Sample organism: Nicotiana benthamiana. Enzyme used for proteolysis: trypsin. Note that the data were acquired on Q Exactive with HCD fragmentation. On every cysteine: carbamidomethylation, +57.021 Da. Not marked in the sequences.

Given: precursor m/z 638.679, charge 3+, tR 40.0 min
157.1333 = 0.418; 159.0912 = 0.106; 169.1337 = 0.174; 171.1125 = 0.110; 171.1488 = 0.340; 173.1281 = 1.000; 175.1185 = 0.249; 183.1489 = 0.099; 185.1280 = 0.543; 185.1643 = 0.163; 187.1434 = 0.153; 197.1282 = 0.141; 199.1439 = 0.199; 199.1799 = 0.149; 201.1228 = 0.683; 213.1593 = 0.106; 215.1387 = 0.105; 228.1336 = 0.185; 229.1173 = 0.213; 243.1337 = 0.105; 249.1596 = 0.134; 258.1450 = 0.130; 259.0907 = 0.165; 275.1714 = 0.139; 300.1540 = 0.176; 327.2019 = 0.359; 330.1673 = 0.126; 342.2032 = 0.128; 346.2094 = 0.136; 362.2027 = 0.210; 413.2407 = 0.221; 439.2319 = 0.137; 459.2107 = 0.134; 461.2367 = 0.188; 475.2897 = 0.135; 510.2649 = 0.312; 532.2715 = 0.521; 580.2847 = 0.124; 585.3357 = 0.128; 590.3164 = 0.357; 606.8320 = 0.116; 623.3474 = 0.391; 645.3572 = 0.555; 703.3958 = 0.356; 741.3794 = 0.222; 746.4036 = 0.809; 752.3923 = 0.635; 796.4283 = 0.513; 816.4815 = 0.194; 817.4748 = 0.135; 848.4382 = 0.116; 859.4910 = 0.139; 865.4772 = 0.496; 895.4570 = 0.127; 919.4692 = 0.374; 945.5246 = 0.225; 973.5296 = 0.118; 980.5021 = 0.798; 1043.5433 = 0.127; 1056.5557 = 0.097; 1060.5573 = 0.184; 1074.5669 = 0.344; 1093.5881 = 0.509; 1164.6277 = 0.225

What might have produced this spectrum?
VVQLGDEISNLTLADAQK (99%)

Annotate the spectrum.
a2 171.1488 | b2 199.1439 | y2-NH3 258.1450 | y2 275.1714 | internal LAD 300.1540 | b3 327.2019 | internal EIS 330.1673 | y3 346.2094 | y4 461.2367 | y5 532.2715 | y6 645.3572 | b7 741.3794 | y7 746.4036 | y8 859.4910 | y9 973.5296 | y10-NH3 1043.5433 | y10 1060.5573
Apparently also in the isolation window: LALDLEIATYR/2 at m/z 639.36, with y1 175.1185 | b2 185.1280 | b4 413.2407 | y3 439.2319 | y4 510.2649 | y5 623.3474 | y6 752.3923 | y7 865.4772 | y8 980.5021 | y9 1093.5881 | y10 1164.6277